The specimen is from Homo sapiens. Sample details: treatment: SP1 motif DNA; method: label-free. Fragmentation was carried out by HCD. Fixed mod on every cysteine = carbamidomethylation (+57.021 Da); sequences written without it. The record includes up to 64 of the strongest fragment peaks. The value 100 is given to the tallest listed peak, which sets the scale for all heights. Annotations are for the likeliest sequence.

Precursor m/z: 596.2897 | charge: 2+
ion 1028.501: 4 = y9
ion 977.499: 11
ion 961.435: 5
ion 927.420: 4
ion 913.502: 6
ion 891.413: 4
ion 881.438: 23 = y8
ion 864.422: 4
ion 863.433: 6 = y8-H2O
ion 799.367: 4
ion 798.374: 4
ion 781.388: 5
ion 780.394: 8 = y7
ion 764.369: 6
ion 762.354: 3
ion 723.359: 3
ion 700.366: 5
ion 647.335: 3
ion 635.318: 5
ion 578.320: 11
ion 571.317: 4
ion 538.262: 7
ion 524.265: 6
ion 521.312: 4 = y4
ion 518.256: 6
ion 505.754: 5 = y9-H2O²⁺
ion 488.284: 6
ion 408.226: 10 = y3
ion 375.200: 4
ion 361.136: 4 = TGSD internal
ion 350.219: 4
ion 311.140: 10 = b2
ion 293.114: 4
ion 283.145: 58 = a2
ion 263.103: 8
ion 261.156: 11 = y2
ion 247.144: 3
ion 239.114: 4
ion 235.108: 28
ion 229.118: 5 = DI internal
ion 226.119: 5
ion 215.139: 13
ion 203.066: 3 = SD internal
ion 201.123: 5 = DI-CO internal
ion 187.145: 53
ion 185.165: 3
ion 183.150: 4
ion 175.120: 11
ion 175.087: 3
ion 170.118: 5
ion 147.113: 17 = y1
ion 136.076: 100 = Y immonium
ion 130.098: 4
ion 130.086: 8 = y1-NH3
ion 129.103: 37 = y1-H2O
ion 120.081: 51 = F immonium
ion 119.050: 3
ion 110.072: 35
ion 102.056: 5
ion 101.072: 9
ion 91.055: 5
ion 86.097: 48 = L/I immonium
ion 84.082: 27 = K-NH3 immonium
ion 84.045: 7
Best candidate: YFTGSDIFNK
Match confidence: firm
Molecular formula: C56H78N12O17 | Monoisotopic mass: 1190.5608 Da | Precursor mass error: +3.4 ppm | Backbone bonds with an ion: 7 of 9 | Neutral mass: 1190.565 Da | Order not shown by the fragments: G4-D6